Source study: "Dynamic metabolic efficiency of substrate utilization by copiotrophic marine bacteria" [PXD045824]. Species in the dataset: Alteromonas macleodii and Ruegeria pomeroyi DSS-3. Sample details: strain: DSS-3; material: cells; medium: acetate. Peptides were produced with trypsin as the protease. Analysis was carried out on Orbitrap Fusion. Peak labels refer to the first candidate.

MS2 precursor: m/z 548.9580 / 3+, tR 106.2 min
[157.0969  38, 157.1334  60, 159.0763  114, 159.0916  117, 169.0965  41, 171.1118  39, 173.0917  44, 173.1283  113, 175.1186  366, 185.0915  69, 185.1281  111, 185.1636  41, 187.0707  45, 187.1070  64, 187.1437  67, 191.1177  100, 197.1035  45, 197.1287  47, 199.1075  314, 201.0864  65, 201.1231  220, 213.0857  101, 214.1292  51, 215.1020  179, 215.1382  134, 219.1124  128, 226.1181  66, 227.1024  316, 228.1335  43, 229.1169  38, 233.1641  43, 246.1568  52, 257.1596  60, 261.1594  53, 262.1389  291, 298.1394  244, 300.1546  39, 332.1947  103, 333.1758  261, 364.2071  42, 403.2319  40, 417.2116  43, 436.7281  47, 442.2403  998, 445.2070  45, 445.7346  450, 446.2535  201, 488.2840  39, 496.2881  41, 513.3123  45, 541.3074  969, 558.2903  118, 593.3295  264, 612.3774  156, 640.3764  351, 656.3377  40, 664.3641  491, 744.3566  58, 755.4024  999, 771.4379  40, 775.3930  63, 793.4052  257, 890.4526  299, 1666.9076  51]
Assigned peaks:
y2 262.1389
y3 333.1758
y5 593.3295
y6 664.3641
y7 793.4052
y8 890.4526
y8^2 445.7346
b2 214.1292
b4 442.2403
b5 541.3074
b6 640.3764
b7 755.4024
y7-18 775.3930
y8-18^2 436.7281
b2-17 197.1035
a5 513.3123
a6 612.3774
LA-28 internal 157.1334
AD-28 internal 159.0763
EA-28 internal 173.0917
DP-28 internal 185.0915
LA internal 185.1281
AD internal 187.0707
DV-28 internal 187.1070
AF-28 internal 191.1177
PE-28 internal 199.1075
EA internal 201.0864
LD-28 internal 201.1231
DP internal 213.0857
DV internal 215.1020
AF internal 219.1124
PE internal 227.1024
LD internal 229.1169
FL-28 internal 233.1641
FL internal 261.1594
PEA internal 298.1394
LAD internal 300.1546
AFL internal 332.1947
AFLA internal 403.2319
PEAF internal 445.2070
PEAFL internal 558.2903
Sequence: GRLDVVDPEAFLADK (0.99)
Mods: none | Calculated mass: 1643.8519 Da | Intensity explained: 83% | Backbone bonds with an ion: 10 of 14 | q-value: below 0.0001 | From protein: Bifunctional uridylyltransferase/uridylyl-removing enzyme (glnD, Q5LWE5) | Observed mass: 1643.852 Da | Order not fixed by the main ion series: G1-R2, L3-D4, F11-L12, D14-K15